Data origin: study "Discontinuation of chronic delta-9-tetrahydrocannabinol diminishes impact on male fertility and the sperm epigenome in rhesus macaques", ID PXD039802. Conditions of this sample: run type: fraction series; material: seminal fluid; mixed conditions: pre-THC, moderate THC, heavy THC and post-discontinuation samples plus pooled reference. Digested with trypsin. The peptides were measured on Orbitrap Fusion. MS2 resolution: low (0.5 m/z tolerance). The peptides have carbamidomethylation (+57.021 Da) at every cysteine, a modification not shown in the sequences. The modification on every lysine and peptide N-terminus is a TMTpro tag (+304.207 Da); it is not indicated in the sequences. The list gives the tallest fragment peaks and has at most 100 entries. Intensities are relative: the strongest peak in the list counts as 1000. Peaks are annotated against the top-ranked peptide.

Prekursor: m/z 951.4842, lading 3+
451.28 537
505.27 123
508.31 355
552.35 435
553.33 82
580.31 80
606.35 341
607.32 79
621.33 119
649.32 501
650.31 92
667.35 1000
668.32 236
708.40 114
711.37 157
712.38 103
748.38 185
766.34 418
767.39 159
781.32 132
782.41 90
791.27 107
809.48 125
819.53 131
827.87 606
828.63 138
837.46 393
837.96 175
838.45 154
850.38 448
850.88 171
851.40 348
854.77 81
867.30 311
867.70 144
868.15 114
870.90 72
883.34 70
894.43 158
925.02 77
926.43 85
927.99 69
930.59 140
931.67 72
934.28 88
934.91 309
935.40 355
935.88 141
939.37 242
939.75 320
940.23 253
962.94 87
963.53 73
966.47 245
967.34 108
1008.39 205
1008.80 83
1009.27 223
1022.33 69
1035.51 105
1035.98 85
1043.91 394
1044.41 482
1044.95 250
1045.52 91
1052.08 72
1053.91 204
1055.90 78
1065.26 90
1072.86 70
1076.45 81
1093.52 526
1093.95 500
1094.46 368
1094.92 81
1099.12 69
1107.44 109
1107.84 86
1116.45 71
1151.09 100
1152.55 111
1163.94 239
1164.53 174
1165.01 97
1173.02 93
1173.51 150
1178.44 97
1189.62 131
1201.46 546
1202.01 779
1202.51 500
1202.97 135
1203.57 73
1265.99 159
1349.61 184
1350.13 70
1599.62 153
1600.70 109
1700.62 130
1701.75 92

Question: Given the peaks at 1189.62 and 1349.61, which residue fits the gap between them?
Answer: Observed difference: 159.99. Matching residue: cysteine (C) with carbamidomethylation. Residue mass: 160.03.

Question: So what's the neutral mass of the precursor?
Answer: 2851.431 Da, from (m/z − 1.00728) × 3.

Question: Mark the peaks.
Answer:
m/z 667.35: y3
m/z 1202.01: b18(2+)
m/z 451.28: y1
m/z 1093.52: b16(2+)
m/z 649.32: y3-18
m/z 1044.41: b15(2+)
m/z 850.38: b5
m/z 552.35: y2
m/z 766.34: y4
m/z 837.46: y5
m/z 606.35: b3
m/z 934.91: b13-18(2+)
m/z 966.47: y6
m/z 668.32: y3 M+1
m/z 1008.39: b14(2+)
m/z 748.38: y4-18
m/z 1349.61: b9
m/z 850.88: b12(2+)
m/z 767.39: y4 M+1
m/z 1599.62: b11
m/z 1189.62: b8
m/z 505.27: b2
m/z 1152.55: y7
m/z 1600.70: b11 M+1
m/z 967.34: y6 M+1
m/z 1151.09: b17(2+)
m/z 553.33: y2 M+1
m/z 1076.45: b7
m/z 607.32: b3 M+1

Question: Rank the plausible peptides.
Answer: EATPFPELCSYTWEAVDTK
Posterior probability: 0.99